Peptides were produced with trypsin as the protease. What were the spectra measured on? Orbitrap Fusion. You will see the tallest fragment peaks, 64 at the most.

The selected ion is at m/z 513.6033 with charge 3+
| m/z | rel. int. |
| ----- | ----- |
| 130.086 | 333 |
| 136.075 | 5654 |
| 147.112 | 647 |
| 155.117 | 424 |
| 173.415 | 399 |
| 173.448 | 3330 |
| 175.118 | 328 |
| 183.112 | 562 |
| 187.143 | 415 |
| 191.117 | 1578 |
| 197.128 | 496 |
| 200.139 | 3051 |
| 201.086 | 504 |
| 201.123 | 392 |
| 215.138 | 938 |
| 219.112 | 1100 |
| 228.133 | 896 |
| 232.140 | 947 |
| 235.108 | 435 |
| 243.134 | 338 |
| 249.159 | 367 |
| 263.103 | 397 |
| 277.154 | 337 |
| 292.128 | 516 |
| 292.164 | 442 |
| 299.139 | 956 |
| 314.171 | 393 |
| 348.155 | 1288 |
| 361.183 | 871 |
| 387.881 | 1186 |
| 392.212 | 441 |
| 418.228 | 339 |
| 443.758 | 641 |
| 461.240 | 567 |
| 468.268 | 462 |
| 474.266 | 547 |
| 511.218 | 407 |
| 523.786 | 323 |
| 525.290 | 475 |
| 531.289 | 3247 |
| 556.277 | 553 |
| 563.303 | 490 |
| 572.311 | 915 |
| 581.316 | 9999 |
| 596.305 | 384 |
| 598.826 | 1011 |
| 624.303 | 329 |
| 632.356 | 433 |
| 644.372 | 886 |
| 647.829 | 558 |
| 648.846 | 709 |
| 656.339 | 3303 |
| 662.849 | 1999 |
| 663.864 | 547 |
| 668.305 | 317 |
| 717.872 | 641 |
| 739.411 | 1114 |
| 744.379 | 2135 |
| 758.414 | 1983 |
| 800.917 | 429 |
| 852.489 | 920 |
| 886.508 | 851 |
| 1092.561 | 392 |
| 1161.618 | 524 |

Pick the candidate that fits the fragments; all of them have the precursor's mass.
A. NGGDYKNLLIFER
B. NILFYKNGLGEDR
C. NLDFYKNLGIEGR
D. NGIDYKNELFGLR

C = NLDFYKNLGIEGR. Counting the matched b and y ions gives 1 for A, 3 for B, 13 for C and 1 for D.

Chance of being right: 0.99
Peaks accounted for: imm(Y) (136.075) | y11^2 (656.339) | y5 (531.289) | a2 (200.139) | y7 (758.414) | y10^2 (598.826) | y2 (232.140) | b2 (228.133) | y6 (644.372) | y3 (361.183) | y8 (886.508) | y8^2 (443.758) | y11-NH3^2 (647.829) | y4 (474.266) | y9^2 (525.290) | y1 (175.118)